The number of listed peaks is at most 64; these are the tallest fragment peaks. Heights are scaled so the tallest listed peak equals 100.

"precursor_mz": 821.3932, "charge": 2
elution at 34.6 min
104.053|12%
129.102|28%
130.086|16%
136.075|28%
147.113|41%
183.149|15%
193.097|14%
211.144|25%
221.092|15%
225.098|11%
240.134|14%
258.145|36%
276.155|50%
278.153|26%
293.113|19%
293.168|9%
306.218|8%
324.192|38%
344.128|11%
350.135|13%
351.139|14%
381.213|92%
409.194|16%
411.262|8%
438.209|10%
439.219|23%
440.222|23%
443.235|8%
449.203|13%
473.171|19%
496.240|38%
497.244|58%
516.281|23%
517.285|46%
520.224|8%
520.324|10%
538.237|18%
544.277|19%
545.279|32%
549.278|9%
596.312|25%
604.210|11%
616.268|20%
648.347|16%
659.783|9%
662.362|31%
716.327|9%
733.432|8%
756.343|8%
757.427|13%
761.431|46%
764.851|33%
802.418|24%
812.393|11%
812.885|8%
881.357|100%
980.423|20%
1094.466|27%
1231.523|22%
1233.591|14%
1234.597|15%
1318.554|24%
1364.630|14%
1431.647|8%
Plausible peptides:
* LPLSHNVPMDEMMK 0.99
Modifications: none
Elemental formula: C70H116N18O21S3
Monoisotopic mass: 1640.7725 Da
Mass error: -0.4 ppm
Explained intensity: 58%
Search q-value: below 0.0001
Observed mass: 1640.772 Da
What each peak is: y7 at 881.357 | b7++ at 381.213 | b7 at 761.431 | y1 at 147.113 | y13++ at 764.851 | b6 at 662.362 | y1-H2O at 129.102 | y9 at 1094.466 | y2 at 278.153 | b2 at 211.144 | y11 at 1318.554 | y10 at 1231.523 | y8 at 980.423 | y10++ at 616.268 | int. PMDE at 473.171 | y4 at 538.237 | int. PLSHNV at 648.347 | y3 at 409.194 | y1-NH3 at 130.086 | a2 at 183.149 | b11 isotope at 1234.597 | b11 at 1233.591 | b12 at 1364.630 | Imm-M at 104.053 | int. SH at 225.098 | int. PMDEM at 604.210 | int. PMD at 344.128 | precursor-H2O++ at 812.393 | int. SHNV at 438.209 | y12++ at 716.327 | y11++ at 659.783 | int. PLSHN at 549.278 | y12 at 1431.647 | y13-NH3++ at 756.343 | b3-H2O at 306.218 | a7 at 733.432 | y4-H2O at 520.224 | precursor-NH3++ at 812.885 | b4 at 411.262

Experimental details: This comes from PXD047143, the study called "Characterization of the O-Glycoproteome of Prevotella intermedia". The material is from Prevotella intermedia ATCC 25611 = DSM 20706. The sample: strain: ATCC 25611. Digestion: trypsin. The spectra were recorded on Orbitrap Fusion Lumos.